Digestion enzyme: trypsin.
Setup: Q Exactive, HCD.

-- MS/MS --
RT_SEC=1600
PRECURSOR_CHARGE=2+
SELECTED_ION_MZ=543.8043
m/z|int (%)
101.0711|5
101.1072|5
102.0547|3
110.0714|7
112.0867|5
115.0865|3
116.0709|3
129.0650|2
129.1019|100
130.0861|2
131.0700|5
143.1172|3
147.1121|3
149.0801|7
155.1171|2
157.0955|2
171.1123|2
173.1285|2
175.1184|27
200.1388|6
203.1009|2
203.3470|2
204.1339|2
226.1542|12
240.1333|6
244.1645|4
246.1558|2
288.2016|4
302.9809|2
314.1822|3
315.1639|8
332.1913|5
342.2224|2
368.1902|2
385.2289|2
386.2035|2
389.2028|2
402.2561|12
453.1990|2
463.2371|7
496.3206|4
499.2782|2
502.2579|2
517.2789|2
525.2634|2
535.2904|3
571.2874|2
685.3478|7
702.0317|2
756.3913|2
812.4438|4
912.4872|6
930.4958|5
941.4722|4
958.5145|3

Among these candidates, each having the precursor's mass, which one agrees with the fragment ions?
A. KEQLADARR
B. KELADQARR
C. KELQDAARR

Option A. Totals of matched b and y ions: 9 for A, 6 for B and 7 for C.

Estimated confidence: 99%
Matched peaks:
- Imm-Q, 101.0711
- a_1, 101.1072
- Imm-E, 102.0547
- Imm-R-NH3, 112.0867
- y_1, 175.1184
- b_2-H2O, 240.1333
- b_3-H2O, 368.1902
- y_3-NH3, 385.2289
- b_3, 386.2035
- y_3, 402.2561
- b_4, 499.2782
- y_4, 517.2789
- precursor-NH3++, 535.2904
- y_5-NH3, 571.2874
- b_6, 685.3478
- b_7, 756.3913
- y_7-NH3, 812.4438
- b_8, 912.4872
- y_8-NH3, 941.4722
- y_8, 958.5145